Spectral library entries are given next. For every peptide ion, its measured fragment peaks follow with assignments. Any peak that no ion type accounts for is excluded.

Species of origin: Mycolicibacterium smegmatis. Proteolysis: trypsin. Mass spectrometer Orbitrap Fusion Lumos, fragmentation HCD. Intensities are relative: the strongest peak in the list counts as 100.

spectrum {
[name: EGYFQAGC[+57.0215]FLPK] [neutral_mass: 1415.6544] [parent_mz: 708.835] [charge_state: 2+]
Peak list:
• 129.102 | 31 y1-H2O
• 136.075 | 81 Y immonium
• 147.112 | 17 y1
• 226.154 | 18 y2-H2O
• 244.164 | 100 y2
• 332.124 | 12 b3-H2O
• 350.134 | 38 b3
• 365.126 | 13 int. GC[+57.0215]F
• 479.192 | 14 b4-H2O
• 721.366 | 53 y6
• 792.403 | 67 y7
• 903.435 | 20 y8-NH3
• 920.461 | 22 y8
• 1067.525 | 27 y9
}
Confidence: 99%